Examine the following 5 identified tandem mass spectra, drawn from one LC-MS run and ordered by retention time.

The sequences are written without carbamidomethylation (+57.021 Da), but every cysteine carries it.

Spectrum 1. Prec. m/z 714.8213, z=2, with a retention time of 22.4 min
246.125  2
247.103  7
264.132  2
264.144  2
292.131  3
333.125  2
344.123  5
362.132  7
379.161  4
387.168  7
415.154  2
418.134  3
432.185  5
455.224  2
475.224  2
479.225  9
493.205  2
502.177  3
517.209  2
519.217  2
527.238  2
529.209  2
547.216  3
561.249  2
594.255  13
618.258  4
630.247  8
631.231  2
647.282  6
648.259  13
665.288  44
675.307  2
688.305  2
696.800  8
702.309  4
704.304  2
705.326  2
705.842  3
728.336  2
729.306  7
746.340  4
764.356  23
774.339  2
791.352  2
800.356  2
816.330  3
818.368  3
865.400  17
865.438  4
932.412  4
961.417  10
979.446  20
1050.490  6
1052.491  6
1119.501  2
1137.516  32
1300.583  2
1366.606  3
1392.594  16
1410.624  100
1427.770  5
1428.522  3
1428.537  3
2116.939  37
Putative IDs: {"QYSANTVADCATK": "very high"}
Chemical formula: C58H93N17O23S
Cleavages seen: 9 of 12
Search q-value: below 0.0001
Observed mass: 1427.628 Da
Labelled peaks: y4 at 479.225, y5 at 594.255, y8 at 865.400, y9 at 979.446, y10 at 1050.490, y11 at 1137.516, y12 at 1300.583, b2 at 292.131, b3 at 379.161, b6 at 665.288, b7 at 764.356, y11-H2O at 1119.501, b3-NH3 at 362.132, b4-H2O at 432.185, b5-NH3 at 547.216, b6-H2O at 647.282, b6-NH3 at 648.259, b7-H2O at 746.340, b8-NH3 at 818.368, b9-H2O at 932.412, a2 at 264.132, CAT internal at 333.125

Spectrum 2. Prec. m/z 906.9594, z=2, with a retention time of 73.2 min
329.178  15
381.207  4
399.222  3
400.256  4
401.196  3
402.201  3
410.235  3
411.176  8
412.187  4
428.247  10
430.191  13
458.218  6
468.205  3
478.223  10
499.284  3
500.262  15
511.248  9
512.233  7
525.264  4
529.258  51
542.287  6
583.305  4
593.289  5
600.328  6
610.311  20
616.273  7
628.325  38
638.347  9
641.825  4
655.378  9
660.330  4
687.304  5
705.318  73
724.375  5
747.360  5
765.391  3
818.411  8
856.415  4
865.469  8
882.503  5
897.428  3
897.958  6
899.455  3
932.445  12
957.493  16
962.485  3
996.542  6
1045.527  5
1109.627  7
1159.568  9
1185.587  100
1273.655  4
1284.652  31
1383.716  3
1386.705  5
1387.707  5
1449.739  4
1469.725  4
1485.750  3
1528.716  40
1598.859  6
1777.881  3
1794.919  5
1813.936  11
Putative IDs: {"AETQVVPMPLSDIDAAR": "high"}
Chemical formula: C77H129N21O27S
Cleavages seen: 6 of 16
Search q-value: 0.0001
Observed mass: 1811.904 Da
Labelled peaks: y6 at 660.330, y7 at 747.360, y9 at 957.493, y11 at 1185.587, y11^2+ at 593.289, y12 at 1284.652, y13 at 1383.716, b4 at 430.191, b5 at 529.258, b6 at 628.325, b8 at 856.415, b5-H2O at 511.248, b5-NH3 at 512.233, b6-H2O at 610.311, a6 at 600.328, precursor-H2O^2+ at 897.958, ETQV internal at 458.218
Probable second peptide in the scan: TNLVNLNLNIPETCKA [z=2] - b3 at 329.178, b4 at 428.247, b5 at 542.287, y6 at 705.318, b8 at 882.503, y8 at 932.445, b9 at 996.542, y9 at 1045.527, b10 at 1109.627, y10 at 1159.568

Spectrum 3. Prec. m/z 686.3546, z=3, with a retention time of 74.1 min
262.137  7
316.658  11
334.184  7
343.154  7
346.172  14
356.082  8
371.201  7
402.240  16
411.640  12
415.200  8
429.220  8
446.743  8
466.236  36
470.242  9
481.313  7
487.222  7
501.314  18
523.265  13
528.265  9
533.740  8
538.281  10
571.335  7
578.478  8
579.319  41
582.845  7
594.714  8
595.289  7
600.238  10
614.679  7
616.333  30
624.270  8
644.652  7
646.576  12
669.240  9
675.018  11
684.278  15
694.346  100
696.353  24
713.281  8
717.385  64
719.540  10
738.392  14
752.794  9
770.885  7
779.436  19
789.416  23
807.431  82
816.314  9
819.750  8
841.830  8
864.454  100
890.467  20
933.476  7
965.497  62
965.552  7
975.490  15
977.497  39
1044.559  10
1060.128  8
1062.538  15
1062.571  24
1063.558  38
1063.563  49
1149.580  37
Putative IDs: {"HTLNLDITSPTFTDVNLR": "very high"}
Chemical formula: C90H145N25O30
Cleavages seen: 12 of 17
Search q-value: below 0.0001
Observed mass: 2056.042 Da
Labelled peaks: y3 at 402.240, y4 at 501.314, y5 at 616.333, y6 at 717.385, y7 at 864.454, y8 at 965.497, y9 at 1062.538, y10 at 1149.580, b4 at 466.236, b5 at 579.319, b6 at 694.346, b7 at 807.431, y9-NH3^2+ at 523.265, b3-H2O at 334.184, b7-H2O at 789.416, b8-H2O at 890.467, b9-H2O at 977.497, a7 at 779.436, PTF internal at 346.172

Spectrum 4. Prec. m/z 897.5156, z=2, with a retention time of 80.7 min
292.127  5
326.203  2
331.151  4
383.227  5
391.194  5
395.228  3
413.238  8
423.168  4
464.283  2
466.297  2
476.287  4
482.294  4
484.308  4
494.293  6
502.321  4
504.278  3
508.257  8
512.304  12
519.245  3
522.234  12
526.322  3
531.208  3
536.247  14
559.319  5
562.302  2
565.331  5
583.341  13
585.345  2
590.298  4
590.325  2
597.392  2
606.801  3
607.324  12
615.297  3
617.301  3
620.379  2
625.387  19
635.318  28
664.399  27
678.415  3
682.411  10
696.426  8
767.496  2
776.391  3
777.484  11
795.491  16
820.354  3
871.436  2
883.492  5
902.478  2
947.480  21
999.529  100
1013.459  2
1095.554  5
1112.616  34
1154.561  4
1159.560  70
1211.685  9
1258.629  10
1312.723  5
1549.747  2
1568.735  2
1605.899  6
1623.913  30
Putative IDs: {"AVPTLTVLPPSSEELLK": "high"}
Chemical formula: C82H140N18O26
Cleavages seen: 7 of 16
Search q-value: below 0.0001
Observed mass: 1793.017 Da
Labelled peaks: y4 at 502.321, y8 at 902.478, y9 at 999.529, y10 at 1112.616, y11 at 1211.685, y12 at 1312.723, y15 at 1623.913, b5 at 482.294, b6 at 583.341, b7 at 682.411, b8 at 795.491, y4-H2O at 484.308, y15-H2O at 1605.899, b5-H2O at 464.283, b6-H2O at 565.331, b7-H2O at 664.399, b8-H2O at 777.484, a8 at 767.496, LPPS internal at 395.228, PTLT internal at 413.238, PTLTV internal at 512.304, PTLTVL internal at 625.387
Probable second peptide in the scan: MLSGFVPDPESLNM[+15.9949]LK [z=2] - b5 at 536.247, b6 at 635.318, y8 at 947.480, y10 at 1159.560, y11 at 1258.629, y14 at 1549.747

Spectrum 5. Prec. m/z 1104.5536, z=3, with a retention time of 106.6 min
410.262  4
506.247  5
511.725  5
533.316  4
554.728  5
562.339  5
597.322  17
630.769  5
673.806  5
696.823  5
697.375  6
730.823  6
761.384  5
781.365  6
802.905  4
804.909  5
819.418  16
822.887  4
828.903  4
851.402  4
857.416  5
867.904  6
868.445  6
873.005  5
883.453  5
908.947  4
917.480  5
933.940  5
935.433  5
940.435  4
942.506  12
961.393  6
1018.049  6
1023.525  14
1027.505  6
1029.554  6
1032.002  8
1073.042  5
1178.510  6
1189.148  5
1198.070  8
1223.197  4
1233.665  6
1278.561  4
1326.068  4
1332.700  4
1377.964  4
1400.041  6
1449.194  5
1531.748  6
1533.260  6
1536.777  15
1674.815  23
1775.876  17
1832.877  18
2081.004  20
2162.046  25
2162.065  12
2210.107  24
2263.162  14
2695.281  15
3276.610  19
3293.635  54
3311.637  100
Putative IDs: {"DKDSDASMSILDIGLLTGFTVNTNDLDLLSK": "high"}
Chemical formula: C142H235N35O53S
Cleavages seen: 8 of 30
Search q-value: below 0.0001
Observed mass: 3310.639 Da
Labelled peaks: y8 at 917.480, y12 at 1332.700, y14 at 1536.777, y15^2+ at 819.418, b12 at 1278.561, b15^2+ at 781.365, b16 at 1674.815, b17 at 1775.876, b18 at 1832.877, b20 at 2081.004, b23^2+ at 1198.070, b12-H2O^2+ at 630.769, b16-H2O^2+ at 828.903, b20-H2O^2+ at 1032.002, b21-H2O at 2162.065, precursor at 3311.637

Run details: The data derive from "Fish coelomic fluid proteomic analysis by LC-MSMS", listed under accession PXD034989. Proteins were subjected to digestion with trypsin. What were the spectra measured on? timsTOF Pro.